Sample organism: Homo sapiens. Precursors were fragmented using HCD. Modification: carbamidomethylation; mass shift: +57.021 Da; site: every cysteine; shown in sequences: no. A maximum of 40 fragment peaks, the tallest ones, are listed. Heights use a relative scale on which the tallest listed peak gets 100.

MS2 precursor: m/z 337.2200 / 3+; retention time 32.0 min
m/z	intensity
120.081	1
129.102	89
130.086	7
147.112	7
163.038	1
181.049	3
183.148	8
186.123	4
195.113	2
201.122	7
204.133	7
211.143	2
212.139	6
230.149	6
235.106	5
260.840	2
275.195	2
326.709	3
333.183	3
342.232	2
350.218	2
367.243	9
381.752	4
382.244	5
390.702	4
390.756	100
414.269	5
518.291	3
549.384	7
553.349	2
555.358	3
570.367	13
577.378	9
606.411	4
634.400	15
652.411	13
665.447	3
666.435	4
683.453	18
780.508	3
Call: TKPLRPLGK
ID confidence: confident, 99%
Formula: C46H84N14O11 | Mass error: -6.2 ppm | Residues the ladder does not order: T1-K2, P6-L7
Fragment matches: 147.112 y1; 204.133 y2; 414.269 y4; 570.367 y5; 683.453 y6; 342.232 y6++; 780.508 y7; 390.756 y7++; 260.840 y7+++; 230.149 b2; 129.102 y1-H2O; 130.086 y1-NH3; 186.123 y2-H2O; 553.349 y5-NH3; 382.244 y7-NH3++; 212.139 b2-H2O; 183.148 PL-CO internal; 211.143 PL internal; 367.243 PLR internal; 577.378 PLRPL internal; 634.400 PLRPLG internal